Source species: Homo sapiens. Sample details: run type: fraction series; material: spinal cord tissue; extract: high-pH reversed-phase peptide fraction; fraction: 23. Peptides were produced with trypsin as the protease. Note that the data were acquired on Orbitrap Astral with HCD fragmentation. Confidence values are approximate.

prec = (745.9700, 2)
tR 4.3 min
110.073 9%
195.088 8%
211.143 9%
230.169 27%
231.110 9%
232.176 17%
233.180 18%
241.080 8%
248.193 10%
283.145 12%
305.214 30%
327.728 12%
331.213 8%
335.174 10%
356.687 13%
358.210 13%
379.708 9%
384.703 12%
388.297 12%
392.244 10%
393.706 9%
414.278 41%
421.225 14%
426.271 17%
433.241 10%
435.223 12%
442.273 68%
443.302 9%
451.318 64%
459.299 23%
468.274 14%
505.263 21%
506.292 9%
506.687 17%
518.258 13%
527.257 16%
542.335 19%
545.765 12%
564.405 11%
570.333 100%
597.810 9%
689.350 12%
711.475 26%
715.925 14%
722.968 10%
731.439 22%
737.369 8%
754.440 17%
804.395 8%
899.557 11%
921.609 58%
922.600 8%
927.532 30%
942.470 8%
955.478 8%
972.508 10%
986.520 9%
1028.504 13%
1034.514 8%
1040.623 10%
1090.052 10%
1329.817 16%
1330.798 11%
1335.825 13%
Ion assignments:
110.07	imm H
305.21	tag ion
358.21	int(PIF)
414.28	a1
442.27	b1
451.32	y1
542.34	a2
564.41	y2
570.33	b2
711.48	y3
921.61	y5
927.53	b5
1040.62	b6
ID: [TMTpro]-HQPIFIK[TMTpro]
Estimated probability: 0.95
Modifications: a TMTpro tag on the N-terminus and a TMTpro tag on K7 | Monoisotopic mass: 1489.9266 Da | Intensity explained: 43% | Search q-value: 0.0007 | From protein: Threonine--tRNA ligase 2, cytoplasmic (TARS3, A2RTX5) | Species: Homo sapiens | Precursor neutral mass: 1489.925 Da | Order taken from the database: P3-I4